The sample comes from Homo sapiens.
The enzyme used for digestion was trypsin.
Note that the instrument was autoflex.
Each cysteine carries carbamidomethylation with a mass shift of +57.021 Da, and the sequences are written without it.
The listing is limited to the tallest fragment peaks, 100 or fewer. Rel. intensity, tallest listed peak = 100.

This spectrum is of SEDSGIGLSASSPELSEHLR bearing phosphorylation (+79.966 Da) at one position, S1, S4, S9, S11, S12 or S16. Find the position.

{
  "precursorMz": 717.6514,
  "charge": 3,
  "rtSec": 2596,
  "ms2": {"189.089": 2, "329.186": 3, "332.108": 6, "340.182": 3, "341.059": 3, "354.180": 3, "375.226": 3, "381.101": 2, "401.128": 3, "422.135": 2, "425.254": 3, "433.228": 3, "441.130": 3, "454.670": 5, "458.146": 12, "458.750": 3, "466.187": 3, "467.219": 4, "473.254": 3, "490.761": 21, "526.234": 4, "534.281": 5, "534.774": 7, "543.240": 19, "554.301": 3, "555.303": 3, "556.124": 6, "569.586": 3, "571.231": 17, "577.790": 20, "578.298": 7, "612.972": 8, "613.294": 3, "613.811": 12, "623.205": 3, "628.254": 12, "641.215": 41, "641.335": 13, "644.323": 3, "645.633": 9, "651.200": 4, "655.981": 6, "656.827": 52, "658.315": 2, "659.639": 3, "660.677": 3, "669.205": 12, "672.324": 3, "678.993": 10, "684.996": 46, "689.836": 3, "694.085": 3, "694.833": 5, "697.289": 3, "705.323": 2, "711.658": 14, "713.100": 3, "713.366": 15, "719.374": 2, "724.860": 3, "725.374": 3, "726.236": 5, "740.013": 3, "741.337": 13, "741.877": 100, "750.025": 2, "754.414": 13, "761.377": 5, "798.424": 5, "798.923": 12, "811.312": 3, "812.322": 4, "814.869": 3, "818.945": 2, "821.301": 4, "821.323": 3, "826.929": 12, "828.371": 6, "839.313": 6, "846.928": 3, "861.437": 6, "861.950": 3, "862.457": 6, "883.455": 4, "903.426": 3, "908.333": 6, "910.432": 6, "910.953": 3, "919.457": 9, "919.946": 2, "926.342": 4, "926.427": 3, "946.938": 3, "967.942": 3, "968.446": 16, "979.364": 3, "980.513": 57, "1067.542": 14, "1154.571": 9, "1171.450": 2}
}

Result: site S4, SEDS(ph)GIGLSASSPELSEHLR. Ion evidence (b3 at 332.108, y17++ at 910.432 and y18++ at 967.942) fits S4, not S1. For y12++ at 656.827, y13++ at 713.366 and y14++ at 741.877, S4 gives a match and placement on S9 gives none. y10++ at 577.790, y12++ at 656.827 and y14++ at 741.877 can be matched with the modification on S4, but not with it on S11.

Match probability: 0.99
Peak labels:
  189.089 a2
  332.108 b3
  340.182 int. PEL
  401.128 b4-H3PO4
  425.254 y3
  433.228 y7-H2O++
  458.146 b5-H3PO4
  467.219 int. LSEH
  490.761 y8++
  534.281 y9++
  554.301 y4
  556.124 b5
  571.231 b6-H3PO4
  577.790 y10++
  628.254 b7-H3PO4
  641.215 a6
  641.335 y5
  645.633 y18+++
  651.200 b6-H2O
  656.827 y12++
  669.205 b6
  684.996 p-H3PO4+++
  711.658 p-H2O+++
  713.366 y13++
  726.236 b7
  741.337 b8-H3PO4
  741.877 y14++
  754.414 y6
  798.424 y15++
  821.301 b8-H2O
  826.929 y16++
  828.371 b9-H3PO4
  839.313 b8
  861.437 y17-H3PO4++
  883.455 y7
  908.333 b9-H2O
  910.432 y17++
  926.342 b9
  967.942 y18++
  979.364 b10-H2O
  980.513 y8
  1067.542 y9
  1154.571 y10
  1171.450 b12